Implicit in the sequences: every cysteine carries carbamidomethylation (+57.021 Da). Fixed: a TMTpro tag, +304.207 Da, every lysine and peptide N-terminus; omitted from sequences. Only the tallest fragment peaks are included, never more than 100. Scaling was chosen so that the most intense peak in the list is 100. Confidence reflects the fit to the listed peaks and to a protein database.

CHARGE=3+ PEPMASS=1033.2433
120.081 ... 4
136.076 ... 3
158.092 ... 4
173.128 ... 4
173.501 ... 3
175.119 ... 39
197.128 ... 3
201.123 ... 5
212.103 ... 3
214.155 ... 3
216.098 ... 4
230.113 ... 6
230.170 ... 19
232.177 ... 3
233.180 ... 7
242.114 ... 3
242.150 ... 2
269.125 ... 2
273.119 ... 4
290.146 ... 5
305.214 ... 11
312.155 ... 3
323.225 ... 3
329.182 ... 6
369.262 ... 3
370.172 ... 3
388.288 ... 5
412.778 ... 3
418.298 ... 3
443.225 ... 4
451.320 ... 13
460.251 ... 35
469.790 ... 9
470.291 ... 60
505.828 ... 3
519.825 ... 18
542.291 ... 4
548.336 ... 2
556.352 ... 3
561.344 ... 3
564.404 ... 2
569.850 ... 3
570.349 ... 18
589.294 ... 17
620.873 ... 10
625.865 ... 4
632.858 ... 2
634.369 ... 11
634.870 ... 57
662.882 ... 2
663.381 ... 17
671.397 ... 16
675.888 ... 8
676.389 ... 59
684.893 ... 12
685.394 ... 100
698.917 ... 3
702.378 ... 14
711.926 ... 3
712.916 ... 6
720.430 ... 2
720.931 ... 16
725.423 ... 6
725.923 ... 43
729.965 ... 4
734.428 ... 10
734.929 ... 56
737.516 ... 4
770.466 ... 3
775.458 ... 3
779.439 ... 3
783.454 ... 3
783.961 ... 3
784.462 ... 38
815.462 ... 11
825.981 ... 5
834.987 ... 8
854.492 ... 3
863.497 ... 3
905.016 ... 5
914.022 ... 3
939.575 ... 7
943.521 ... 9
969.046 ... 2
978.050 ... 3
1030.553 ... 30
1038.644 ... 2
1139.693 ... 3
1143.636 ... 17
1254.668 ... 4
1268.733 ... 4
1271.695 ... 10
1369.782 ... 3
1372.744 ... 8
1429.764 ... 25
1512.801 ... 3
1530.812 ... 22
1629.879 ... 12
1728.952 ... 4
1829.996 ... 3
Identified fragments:
175.119	y1
290.146	y2
460.251	y4
589.294	y5
702.378	y6
815.462	y7
943.521	y8
1030.553	y9
1143.636	y10
1271.695	y11
1372.744	y12
1429.764	y13
1530.812	y14
1629.879	y15
1728.952	y16
1829.996	y17
737.516	b1
369.262	b1^2
412.778	b2^2
939.575	b3
470.291	b3^2
1038.644	b4
519.825	b4^2
1139.693	b5
570.349	b5^2
1268.733	b6
634.870	b6^2
1369.782	b7
685.394	b7^2
734.929	b8^2
784.462	b9^2
834.987	b10^2
863.497	b11^2
914.022	b12^2
978.050	b13^2
158.092	y1-NH3
273.119	y2-NH3
443.225	y4-NH3
1254.668	y11-NH3
1512.801	y14-H2O
561.344	b5-H2O^2
625.865	b6-H2O^2
676.389	b7-H2O^2
725.923	b8-H2O^2
775.458	b9-H2O^2
825.981	b10-H2O^2
854.492	b11-H2O^2
905.016	b12-H2O^2
969.046	b13-H2O^2
173.128	VT-CO internal
201.123	VT internal
212.103	TQ-H2O internal
214.155	QL-CO internal
216.098	SQ internal
230.113	TQ internal
242.150	QL internal
329.182	QLS internal
305.214	cleaved tag
Peptide call: KSDVTETVVTGTQLSQLIEGLDR (prob. 99%)
Modifications: only the fixed ones
Share of listed intensity explained: 78%
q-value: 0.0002
Protein: Neogenin (Neo1, P97603)
Protein positions: 648-670
Measured neutral mass: 3096.708 Da
Stretches of unproven order: G20-L21

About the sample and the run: The sample derives from Rattus norvegicus. Recorded for this sample: material: whole brain. Enzyme used for proteolysis: trypsin. The spectra come from Orbitrap Fusion, and fragmentation was by HCD.